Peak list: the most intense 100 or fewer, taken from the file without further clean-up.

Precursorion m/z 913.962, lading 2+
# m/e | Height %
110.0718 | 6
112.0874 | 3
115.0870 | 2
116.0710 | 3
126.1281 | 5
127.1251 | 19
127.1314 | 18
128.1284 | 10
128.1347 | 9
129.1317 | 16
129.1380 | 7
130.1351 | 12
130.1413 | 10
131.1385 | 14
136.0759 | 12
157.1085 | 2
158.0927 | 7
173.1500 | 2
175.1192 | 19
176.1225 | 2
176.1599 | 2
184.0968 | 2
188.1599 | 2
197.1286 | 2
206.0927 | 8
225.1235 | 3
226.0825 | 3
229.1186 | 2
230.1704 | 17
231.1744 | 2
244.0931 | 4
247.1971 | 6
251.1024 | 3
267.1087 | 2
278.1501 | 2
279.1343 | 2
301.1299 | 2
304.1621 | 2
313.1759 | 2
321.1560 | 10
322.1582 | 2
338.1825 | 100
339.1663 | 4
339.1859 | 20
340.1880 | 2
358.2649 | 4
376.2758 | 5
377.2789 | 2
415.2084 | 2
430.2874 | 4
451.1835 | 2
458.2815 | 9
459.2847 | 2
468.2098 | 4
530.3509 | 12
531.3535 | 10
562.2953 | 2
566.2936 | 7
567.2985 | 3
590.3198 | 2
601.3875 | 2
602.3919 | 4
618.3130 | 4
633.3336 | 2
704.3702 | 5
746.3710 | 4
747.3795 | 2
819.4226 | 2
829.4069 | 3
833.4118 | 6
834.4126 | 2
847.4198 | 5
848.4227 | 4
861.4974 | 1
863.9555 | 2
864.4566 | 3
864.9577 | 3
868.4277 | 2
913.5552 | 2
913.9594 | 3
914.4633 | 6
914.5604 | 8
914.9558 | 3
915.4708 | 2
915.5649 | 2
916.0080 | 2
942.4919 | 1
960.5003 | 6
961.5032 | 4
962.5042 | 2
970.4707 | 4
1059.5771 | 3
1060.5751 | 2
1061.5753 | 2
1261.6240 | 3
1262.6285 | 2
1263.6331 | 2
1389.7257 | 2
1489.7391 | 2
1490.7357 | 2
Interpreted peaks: 175.1192 -> y1, 338.1825 -> y2, 566.2936 -> y4, 458.2815 -> b1, 618.3130 -> b2, 746.3710 -> b3, 847.4198 -> b4, 960.5003 -> b5, 1059.5771 -> b6, 1261.6240 -> b8, 1489.7391 -> b10, 157.1085 -> y1-H2O, 158.0927 -> y1-NH3, 321.1560 -> y2-NH3, 829.4069 -> b4-H2O, 942.4919 -> b5-H2O, 430.2874 -> a1, 590.3198 -> a2, 819.4226 -> a4, 913.9594 -> precursor²⁺, 229.1186 -> internal DI, 112.0874 -> immonium R-NH3, 136.0759 -> immonium Y, 230.1704 -> whole tag, 126.1281 -> reporter, 127.1251 -> reporter, 127.1314 -> reporter, 128.1284 -> reporter, 128.1347 -> reporter, 129.1317 -> reporter, 129.1380 -> reporter, 130.1351 -> reporter, 130.1413 -> reporter, 131.1385 -> reporter, 176.1225 -> y1 isotope, 231.1744 -> whole tag isotope, 322.1582 -> y2-NH3 isotope, 339.1859 -> y2 isotope, 340.1880 -> y2 2nd isotope, 459.2847 -> b1 isotope, 567.2985 -> y4 isotope, 747.3795 -> b3 isotope, 848.4227 -> b4 isotope, 914.4633 -> precursor²⁺ isotope, 961.5032 -> b5 isotope, 962.5042 -> b5 2nd isotope, 1060.5751 -> b6 isotope, 1061.5753 -> b6 2nd isotope, 1262.6285 -> b8 isotope, 1263.6331 -> b8 2nd isotope, 1490.7357 -> b10 isotope
Putative peptide: (+229.16)-K(+100.02)C(+57.02)QTLVSDIDYR
How sure: good, 90%
Other candidates: nothing close
Modified residues: a TMT 6/10/11-plex tag on the N-terminus, succinylation on K1 and carbamidomethylation on C2
Monoisotopic mass: 1825.9083 Da
Matched intensity: 71%
Cleavages seen: 9 of 11
Organism: Mus musculus
Precursor neutral mass: 1825.909 Da
Residues the ladder does not order: S7-D8, I9-D10

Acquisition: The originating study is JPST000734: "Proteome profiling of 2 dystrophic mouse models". The sample analysed here came from Mus musculus. Recorded for this sample: strain: C57BL/6 background; material: tibialis anterior muscle; health: mixed: healthy and Duchenne muscular dystrophy models; multiplexed genotypes: wild type, mdx, mdx52 (3 mice each); fraction: IEF fraction 18. Enzymatic digestion was performed using trypsin. The measurements used Q Exactive as the mass spectrometer and HCD for fragmentation.